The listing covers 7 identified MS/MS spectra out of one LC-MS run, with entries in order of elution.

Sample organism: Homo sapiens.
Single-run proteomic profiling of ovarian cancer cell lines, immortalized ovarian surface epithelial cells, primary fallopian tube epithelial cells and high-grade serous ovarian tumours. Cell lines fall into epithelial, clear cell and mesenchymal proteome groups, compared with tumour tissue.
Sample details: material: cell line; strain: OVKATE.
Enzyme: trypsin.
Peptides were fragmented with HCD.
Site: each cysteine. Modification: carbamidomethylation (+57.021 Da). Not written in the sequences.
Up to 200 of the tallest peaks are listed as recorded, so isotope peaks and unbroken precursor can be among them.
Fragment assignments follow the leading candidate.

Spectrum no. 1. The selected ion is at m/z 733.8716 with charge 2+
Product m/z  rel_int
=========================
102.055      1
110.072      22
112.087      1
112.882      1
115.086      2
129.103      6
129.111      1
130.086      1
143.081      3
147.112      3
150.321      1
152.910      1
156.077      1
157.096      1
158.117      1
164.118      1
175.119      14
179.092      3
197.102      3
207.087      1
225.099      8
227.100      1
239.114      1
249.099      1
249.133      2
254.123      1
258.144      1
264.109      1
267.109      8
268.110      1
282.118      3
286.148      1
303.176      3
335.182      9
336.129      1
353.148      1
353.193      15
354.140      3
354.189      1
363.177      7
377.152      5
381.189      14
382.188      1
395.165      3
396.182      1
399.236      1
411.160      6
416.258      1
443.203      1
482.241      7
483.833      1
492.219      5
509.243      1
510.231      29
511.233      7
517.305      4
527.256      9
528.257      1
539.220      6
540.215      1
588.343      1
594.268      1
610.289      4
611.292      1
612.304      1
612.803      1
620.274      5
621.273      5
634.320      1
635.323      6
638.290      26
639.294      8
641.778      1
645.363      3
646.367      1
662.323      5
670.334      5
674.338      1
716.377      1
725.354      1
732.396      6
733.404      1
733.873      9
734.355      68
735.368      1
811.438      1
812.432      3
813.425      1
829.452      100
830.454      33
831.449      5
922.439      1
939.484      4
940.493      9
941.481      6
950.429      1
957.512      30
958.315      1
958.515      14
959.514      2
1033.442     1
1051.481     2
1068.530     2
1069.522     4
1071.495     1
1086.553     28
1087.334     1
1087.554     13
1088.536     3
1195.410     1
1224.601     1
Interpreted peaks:
829.452	y8
830.454	y8 isotope
957.512	y9
510.231	b5
1086.553	y10
638.290	b6
110.072	imm H
353.193	a4
175.119	y1
381.189	b4
958.515	y9 isotope
1087.554	y10 isotope
733.873	precursor^2
940.493	y9-NH3
267.109	internal HE
639.294	b6 isotope
225.099	internal SH
511.233	b5 isotope
363.177	b4-H2O
411.160	internal GSHE
129.103	a2
492.219	b5-H2O
620.274	b6-H2O
517.305	y4
1069.522	y10-NH3
645.363	y6
303.176	y2
395.165	internal HEQ
197.102	internal SH-CO
354.140	internal SHE
282.118	internal GSH
812.432	y8-NH3
959.514	y9 2nd isotope
1068.530	y10-H2O
1051.481	b11
249.099	internal HE-H2O
588.343	y5
725.354	precursor-NH3^2
416.258	y3
811.438	y8-H2O
950.429	b10
646.367	y6 isotope
612.304	y11^2
102.055	imm E
612.803	y11^2 isotope
286.148	y2-NH3
112.087	imm R-NH3
264.109	internal GSH-H2O
336.129	internal SHE-H2O
239.114	internal HE-CO
157.096	b2
268.110	internal HE isotope
922.439	a10
207.087	internal SH-H2O
399.236	y3-NH3
Call: VGSHEQPSGATLQR, very strong, 99%
Precursor mass error: +0.9 ppm; Observed mass: 1465.729 Da

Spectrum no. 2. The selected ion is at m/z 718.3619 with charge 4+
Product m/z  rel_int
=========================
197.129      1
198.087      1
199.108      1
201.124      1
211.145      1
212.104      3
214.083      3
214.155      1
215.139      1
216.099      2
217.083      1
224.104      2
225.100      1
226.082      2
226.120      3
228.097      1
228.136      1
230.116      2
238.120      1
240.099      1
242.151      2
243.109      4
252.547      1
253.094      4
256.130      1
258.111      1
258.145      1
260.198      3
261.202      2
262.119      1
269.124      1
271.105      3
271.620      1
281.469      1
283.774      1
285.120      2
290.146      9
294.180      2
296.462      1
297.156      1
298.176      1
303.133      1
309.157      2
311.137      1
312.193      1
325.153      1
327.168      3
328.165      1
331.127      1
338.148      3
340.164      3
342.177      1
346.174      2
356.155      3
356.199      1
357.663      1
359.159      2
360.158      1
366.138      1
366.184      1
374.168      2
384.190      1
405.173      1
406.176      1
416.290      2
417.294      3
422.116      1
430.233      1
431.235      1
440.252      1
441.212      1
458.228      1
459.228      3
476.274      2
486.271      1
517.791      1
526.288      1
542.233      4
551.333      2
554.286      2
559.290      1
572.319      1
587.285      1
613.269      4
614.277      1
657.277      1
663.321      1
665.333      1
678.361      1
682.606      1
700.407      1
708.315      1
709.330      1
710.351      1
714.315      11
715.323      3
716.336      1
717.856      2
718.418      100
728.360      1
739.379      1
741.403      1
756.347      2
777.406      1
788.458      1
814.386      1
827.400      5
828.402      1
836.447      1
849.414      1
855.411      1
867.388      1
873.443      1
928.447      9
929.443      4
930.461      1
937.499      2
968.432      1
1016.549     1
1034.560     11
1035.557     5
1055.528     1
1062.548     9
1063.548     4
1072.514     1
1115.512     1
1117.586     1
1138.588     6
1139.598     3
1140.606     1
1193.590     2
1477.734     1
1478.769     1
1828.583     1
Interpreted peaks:
714.315	y6
290.146	y2
928.447	y8
1138.588	y10
827.400	y7
613.269	y5
542.233	y4
929.443	y8 isotope
271.105	b4-H2O
715.323	y6 isotope
340.164	internal PNQ
214.083	b3-H2O
1139.598	y10 isotope
327.168	internal PTQ
309.157	internal PTQ-H2O
294.180	internal PLT-H2O
828.402	y7 isotope
405.173	y3
739.379	y13^2
1477.734	y13
1140.606	y10 2nd isotope
312.193	internal PLT
614.277	y5 isotope
256.130	internal GPT
238.120	internal GPT-H2O
440.252	internal PTQI
710.351	b8-H2O
271.620	y4^2
384.190	internal GPTQ
406.176	y3 isotope
342.177	internal NQV
728.360	b8
357.663	y6^2
Call: GSSGPTQINQVVSHPNQPLTITAHDDR as its M+1 isotope, strong, 90%
Observed mass: 2869.418 Da (M+1 peak)

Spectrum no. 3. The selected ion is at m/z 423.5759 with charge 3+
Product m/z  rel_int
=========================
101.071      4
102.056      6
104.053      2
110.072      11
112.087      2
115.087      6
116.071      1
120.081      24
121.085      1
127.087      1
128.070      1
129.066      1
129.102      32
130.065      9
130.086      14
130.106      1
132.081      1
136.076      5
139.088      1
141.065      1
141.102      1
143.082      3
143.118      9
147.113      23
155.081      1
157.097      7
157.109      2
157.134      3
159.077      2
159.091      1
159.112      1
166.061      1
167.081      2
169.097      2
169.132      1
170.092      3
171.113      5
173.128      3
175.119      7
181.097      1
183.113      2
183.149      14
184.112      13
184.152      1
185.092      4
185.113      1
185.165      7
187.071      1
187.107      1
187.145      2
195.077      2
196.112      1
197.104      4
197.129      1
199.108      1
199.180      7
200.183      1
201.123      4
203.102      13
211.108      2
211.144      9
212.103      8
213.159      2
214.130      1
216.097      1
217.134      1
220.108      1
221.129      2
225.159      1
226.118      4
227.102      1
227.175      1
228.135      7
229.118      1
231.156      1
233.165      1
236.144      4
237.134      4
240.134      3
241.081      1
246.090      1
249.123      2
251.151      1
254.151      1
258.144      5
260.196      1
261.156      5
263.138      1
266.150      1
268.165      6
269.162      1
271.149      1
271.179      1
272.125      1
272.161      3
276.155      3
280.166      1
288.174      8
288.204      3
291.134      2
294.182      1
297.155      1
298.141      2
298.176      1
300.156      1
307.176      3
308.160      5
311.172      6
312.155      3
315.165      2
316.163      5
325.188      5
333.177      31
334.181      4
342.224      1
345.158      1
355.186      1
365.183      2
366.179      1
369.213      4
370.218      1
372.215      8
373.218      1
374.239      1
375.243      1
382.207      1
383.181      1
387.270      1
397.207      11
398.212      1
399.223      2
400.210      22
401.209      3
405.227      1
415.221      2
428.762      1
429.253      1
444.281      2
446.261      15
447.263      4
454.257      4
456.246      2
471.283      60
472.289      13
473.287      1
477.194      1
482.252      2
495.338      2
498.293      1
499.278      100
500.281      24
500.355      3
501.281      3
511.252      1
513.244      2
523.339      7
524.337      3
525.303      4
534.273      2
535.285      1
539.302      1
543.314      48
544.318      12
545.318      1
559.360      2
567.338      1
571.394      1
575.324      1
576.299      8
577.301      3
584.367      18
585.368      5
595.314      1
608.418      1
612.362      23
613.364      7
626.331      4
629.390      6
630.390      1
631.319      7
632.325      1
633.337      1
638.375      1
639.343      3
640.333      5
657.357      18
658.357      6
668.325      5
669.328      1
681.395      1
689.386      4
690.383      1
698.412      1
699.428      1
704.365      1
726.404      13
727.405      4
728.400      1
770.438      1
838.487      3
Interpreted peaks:
499.278	b4
471.283	a4
543.314	y5
129.102	y1-H2O
333.177	y3
500.281	b4 isotope
612.362	b5
147.113	y1
400.210	b3
584.367	a5
657.357	y6
446.261	y4
130.086	y1-NH3
183.149	internal PL-CO
472.289	a4 isotope
726.404	b6
544.318	y5 isotope
397.207	internal PLGE
143.118	internal LG-CO
211.144	internal PL
212.103	internal NP
372.215	a3
613.364	b5 isotope
185.165	internal VI-CO
228.135	internal IN
658.357	y6 isotope
268.165	internal PLG
102.056	imm E
325.188	internal INP
258.144	y2-H2O
171.113	internal LG
640.333	y6-NH3
585.368	a5 isotope
334.181	y3 isotope
447.263	y4 isotope
525.303	y5-H2O
727.405	b6 isotope
197.104	b2-NH3
401.209	b3 isotope
501.281	b4 2nd isotope
272.161	y5^2
276.155	y2
639.343	y6-H2O
213.159	internal VI
482.252	b4-NH3
315.165	y3-H2O
112.087	imm R-NH3
159.077	internal GE-CO
187.071	internal GE
214.130	b2
130.106	y1-H2O isotope
398.212	internal PLGE isotope
300.156	internal LGE
698.412	a6
159.091	imm W
382.207	internal NPLG
770.438	y7
184.152	internal PL-CO isotope
545.318	y5 2nd isotope
383.181	b3-NH3
373.218	a3 isotope
Call: RGWVINPLGEK, very strong, 99%
Precursor mass error: +1.7 ppm; Observed mass: 1267.706 Da
Further peaks fit a co-eluting peptide: RVPVALPEMVR (3+, m/z 422.92): y1 175.119, y3 405.227, b5 523.339, y4 534.273, y5 631.319

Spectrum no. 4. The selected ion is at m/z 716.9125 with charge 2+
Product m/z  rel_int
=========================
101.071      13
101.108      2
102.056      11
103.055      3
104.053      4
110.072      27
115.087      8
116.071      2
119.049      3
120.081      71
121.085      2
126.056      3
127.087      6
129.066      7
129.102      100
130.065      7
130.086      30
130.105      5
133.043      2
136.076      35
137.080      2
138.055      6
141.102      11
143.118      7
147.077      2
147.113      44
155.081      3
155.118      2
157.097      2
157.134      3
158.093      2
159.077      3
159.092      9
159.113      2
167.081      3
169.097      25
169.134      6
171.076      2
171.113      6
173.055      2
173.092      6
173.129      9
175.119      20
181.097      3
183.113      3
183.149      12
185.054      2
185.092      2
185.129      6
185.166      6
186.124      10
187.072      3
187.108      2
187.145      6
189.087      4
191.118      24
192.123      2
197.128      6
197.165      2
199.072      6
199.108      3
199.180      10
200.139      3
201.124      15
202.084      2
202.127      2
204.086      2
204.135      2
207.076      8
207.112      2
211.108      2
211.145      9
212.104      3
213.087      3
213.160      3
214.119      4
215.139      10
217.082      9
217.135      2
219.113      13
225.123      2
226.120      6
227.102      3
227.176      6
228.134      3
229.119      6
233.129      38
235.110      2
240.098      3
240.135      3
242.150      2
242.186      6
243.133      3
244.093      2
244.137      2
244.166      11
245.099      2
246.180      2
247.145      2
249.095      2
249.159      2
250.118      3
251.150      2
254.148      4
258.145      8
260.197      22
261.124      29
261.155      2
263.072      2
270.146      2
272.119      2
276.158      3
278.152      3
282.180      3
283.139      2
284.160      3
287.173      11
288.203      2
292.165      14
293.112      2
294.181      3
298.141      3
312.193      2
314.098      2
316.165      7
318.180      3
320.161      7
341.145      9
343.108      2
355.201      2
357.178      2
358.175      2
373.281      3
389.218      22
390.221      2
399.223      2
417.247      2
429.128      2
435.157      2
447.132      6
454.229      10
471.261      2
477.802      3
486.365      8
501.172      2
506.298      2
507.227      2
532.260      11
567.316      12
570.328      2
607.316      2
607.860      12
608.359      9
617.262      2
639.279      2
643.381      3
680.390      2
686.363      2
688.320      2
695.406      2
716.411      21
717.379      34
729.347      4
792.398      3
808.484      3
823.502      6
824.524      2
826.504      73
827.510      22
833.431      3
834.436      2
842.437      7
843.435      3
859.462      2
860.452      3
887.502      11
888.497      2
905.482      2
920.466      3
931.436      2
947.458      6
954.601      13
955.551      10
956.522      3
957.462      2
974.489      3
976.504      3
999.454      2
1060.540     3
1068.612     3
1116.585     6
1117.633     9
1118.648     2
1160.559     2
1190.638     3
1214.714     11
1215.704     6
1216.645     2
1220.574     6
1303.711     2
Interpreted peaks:
129.102	y1-H2O
826.504	y7
120.081	imm F
147.113	y1
136.076	imm Y
130.086	y1-NH3
191.118	a2
389.218	internal PYK
827.510	y7 isotope
260.197	y2
101.071	imm Q
219.113	b2
954.601	y8
567.316	internal PQDIL
607.860	y10^2
1214.714	y10
454.229	internal PQDI
608.359	y10^2 isotope
341.145	internal PQD
486.365	y4
316.165	b3
947.458	b8
242.186	y2-H2O
130.105	y1-H2O isotope
1060.540	b9
373.281	y3
643.381	y11^2
477.802	y8^2
101.108	imm K
686.363	b6-H2O
357.178	internal QDI
137.080	imm Y isotope
121.085	imm F isotope
390.221	internal PYK isotope
192.123	a2 isotope
Call: FAPYKPQDILLK, very strong, 99%
Precursor mass error: -1.5 ppm; Observed mass: 1431.810 Da

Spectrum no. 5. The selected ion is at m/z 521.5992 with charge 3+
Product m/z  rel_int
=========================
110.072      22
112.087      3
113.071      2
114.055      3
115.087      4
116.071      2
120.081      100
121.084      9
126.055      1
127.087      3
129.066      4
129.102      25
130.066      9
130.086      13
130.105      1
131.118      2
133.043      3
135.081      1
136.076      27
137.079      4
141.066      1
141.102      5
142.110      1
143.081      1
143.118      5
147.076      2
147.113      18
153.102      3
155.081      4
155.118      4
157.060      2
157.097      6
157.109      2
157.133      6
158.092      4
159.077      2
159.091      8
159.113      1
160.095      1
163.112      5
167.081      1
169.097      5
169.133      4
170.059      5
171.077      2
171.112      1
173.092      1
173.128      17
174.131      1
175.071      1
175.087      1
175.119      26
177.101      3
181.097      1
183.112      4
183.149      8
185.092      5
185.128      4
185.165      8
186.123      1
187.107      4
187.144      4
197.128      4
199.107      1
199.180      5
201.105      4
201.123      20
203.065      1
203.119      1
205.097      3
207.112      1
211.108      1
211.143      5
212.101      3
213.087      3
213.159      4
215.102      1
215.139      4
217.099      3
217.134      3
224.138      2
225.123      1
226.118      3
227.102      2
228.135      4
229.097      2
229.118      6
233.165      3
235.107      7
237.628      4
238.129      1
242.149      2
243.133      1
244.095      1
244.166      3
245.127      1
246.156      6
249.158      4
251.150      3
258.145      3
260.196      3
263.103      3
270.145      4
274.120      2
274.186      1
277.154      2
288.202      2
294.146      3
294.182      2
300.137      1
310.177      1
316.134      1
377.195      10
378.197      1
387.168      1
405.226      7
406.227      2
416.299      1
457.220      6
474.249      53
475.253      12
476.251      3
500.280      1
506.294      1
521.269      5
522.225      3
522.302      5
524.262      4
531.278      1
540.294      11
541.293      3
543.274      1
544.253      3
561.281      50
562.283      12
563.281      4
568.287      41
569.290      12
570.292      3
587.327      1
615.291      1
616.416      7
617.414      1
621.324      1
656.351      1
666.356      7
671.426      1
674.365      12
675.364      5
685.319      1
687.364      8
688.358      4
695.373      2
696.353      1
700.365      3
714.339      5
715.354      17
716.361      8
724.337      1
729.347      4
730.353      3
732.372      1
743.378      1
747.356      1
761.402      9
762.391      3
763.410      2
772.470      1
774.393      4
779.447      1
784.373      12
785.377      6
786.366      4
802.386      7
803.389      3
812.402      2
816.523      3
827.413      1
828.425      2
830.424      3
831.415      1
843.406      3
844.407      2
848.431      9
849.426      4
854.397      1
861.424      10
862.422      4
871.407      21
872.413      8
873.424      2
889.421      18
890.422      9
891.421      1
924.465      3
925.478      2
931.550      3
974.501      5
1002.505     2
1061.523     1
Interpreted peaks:
120.081	imm F
474.249	y4
561.281	y5
568.287	b4
136.076	imm Y
175.119	y1
871.407	b7-H2O
201.123	internal SL
889.421	b7
715.354	b5
173.128	internal SL-CO
562.283	y5 isotope
674.365	y6
569.290	b4 isotope
475.253	y4 isotope
784.373	b6-H2O
540.294	a4
377.195	y3
861.424	a7
890.422	b7 isotope
761.402	y7
121.084	imm F isotope
848.431	y8
687.364	a5
872.413	b7-H2O isotope
716.361	b5 isotope
405.226	b3
802.386	b6
235.107	internal FS
457.220	y4-NH3
246.156	y2
157.097	internal SP-CO
785.377	b6-H2O isotope
229.118	y4-NH3^2
185.092	internal SP
675.364	y6 isotope
862.422	a7 isotope
183.112	internal SL-H2O
158.092	y1-NH3
237.628	y4^2
563.281	y5 2nd isotope
774.393	a6
137.079	imm Y isotope
112.087	imm R-NH3
830.424	y8-H2O
541.293	a4 isotope
570.292	b4 2nd isotope
544.253	y5-NH3
803.389	b6 isotope
217.099	internal FS-H2O
157.060	internal SS-H2O
406.227	b3 isotope
873.424	b7-H2O 2nd isotope
157.109	y1-H2O
147.076	internal SS-CO
1002.505	b8
238.129	y4^2 isotope
543.274	y5-H2O
656.351	y6-H2O
175.071	internal SS
174.131	internal SL-CO isotope
891.421	b7 2nd isotope
167.081	internal SP-H2O
207.112	internal FS-CO
387.168	internal SPMA
743.378	y7-H2O
300.137	internal PMA
378.197	y3 isotope
316.134	internal SPM
203.119	b3^2
Call: RFTYFSSLSPMAR, very strong, 99%
Precursor mass error: +3.0 ppm; Observed mass: 1561.776 Da

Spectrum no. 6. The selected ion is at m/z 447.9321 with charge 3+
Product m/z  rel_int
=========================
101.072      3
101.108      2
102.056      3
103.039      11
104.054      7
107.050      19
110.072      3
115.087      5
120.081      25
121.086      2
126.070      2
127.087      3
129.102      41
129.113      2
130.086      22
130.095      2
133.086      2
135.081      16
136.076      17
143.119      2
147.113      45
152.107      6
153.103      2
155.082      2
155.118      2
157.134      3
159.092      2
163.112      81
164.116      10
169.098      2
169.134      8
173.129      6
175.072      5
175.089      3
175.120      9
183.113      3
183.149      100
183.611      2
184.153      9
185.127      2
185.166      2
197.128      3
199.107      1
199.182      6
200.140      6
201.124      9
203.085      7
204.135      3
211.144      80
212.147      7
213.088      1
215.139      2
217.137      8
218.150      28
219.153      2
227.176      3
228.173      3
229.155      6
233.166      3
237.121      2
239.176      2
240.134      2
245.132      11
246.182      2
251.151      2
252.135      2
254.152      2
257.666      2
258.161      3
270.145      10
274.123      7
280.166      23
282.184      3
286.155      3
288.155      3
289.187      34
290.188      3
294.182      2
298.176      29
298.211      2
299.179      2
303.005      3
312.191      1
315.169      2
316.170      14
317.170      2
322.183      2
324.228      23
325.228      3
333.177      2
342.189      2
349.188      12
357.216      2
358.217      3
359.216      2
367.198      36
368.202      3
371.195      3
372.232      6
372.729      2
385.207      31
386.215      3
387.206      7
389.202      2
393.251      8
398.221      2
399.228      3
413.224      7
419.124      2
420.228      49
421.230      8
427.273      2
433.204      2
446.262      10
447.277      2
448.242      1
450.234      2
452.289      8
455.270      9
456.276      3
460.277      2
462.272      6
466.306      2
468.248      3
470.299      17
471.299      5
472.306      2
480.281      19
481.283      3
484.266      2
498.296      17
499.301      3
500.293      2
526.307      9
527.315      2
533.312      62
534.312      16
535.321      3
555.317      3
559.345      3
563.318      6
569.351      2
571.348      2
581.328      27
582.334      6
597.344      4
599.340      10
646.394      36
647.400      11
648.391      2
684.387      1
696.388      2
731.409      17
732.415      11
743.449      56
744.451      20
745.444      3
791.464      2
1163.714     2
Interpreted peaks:
183.149	a2
211.144	b2
533.312	y5
743.449	y7
420.228	y4
147.113	y1
129.102	y1-H2O
646.394	y6
367.198	b4-H2O
289.187	y3
385.207	b4
298.176	b3
218.150	y2
581.328	b6-H2O
324.228	internal PLI
280.166	b3-H2O
130.086	y1-NH3
744.451	y7 isotope
480.281	b5-H2O
470.299	a5
498.296	b5
534.312	y5 isotope
316.170	internal IMA
647.400	y6 isotope
245.132	internal IM
270.145	internal LSS-H2O
599.340	b6
526.307	internal PLIMA
184.153	a2 isotope
201.124	y2-NH3
455.270	internal PLIM
217.137	internal IM-CO
421.230	y4 isotope
387.206	internal IMAA
212.147	b2 isotope
203.085	internal MA
104.054	imm M
274.123	internal MAA
199.182	internal LI-CO
582.334	b6-H2O isotope
372.232	y7^2
200.140	y2-H2O
471.299	a5 isotope
175.072	internal SS
597.344	internal PLIMAA
358.217	internal LIM
325.228	internal PLI isotope
175.089	internal MA-CO
197.128	internal LT-H2O
227.176	internal LI
368.202	b4-H2O isotope
456.276	internal PLIM isotope
290.188	y3 isotope
481.283	b5-H2O isotope
499.301	b5 isotope
288.155	internal LSS
215.139	internal LT
571.348	a6
357.216	a4
101.108	imm K
219.153	y2 isotope
696.388	b7
294.182	internal LTP-H2O
527.315	internal PLIMA isotope
389.202	internal SSLT
472.306	a5 2nd isotope
317.170	internal IMA isotope
791.464	b8-H2O
299.179	b3 isotope
312.191	internal LTP
199.107	internal TP
Call: PLSSLTPLIMAAK, very strong, 99%
Precursor mass error: +0.5 ppm; Observed mass: 1340.774 Da

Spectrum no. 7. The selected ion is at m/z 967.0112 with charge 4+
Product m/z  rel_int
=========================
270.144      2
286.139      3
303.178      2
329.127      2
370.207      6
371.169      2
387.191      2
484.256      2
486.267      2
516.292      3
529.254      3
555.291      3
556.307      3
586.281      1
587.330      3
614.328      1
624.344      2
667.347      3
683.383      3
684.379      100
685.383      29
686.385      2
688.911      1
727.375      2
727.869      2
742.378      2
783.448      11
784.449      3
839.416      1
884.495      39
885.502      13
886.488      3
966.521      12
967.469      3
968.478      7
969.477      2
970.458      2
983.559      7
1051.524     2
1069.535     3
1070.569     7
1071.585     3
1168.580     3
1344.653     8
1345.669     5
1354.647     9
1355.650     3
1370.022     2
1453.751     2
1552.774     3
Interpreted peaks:
684.379	y6
884.495	y8
685.383	y6 isotope
885.502	y8 isotope
783.448	y7
1354.647	b13
1344.653	y13
983.559	y9
370.207	internal LQQ
1069.535	b10
1355.650	b13 isotope
587.330	y5
286.139	internal VAD
555.291	b5
1552.774	b15
1168.580	b11
667.347	y6-NH3
784.449	y7 isotope
516.292	y4
371.169	b3
686.385	y6 2nd isotope
484.256	b4
1051.524	b10-H2O
1453.751	b14
303.178	y2
387.191	internal TVAD
Call: SPWLAGNELTVADVVLWSVLQQIGGCSVTVPANVQR as its M+1 isotope, strong, 90%
Observed mass: 3864.016 Da (M+1 peak)